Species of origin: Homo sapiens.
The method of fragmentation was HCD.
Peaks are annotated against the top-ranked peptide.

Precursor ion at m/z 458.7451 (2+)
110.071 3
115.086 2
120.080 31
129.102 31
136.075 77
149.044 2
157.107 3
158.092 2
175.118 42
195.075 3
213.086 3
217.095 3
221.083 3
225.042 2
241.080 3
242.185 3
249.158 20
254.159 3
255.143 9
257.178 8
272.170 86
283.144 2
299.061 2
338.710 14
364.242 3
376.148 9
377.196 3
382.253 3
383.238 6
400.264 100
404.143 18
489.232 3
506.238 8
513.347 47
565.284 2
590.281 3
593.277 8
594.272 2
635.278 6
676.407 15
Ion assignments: 175.118 [y(1) +R], 272.170 [y(2) +P], 400.264 [y(3) +K], 513.347 [y(4) +I], 257.178 [y(4)++], 676.407 [y(5) +Y], 338.710 [y(5)++], 241.080 [b(2) +[Gln->pyro-Glu]-QE], 404.143 [b(3) +Y], 157.107 [y(1)-H2O], 158.092 [y(1)-NH3], 254.159 [y(2)-H2O], 255.143 [y(2)-NH3], 382.253 [y(3)-H2O], 383.238 [y(3)-NH3], 213.086 [a(2)], 376.148 [a(3)], 242.185 [internal IK], 136.075 [immonium Y]
Candidates, best first:
- [Gln->pyro-Glu]-QEYIKPR - 99%
Formula: C42H65N11O12
Monoisotopic mass: 915.4814 Da
Precursor error: -6.3 ppm
Species: Homo sapiens
Order not shown by the fragments: Q1-E2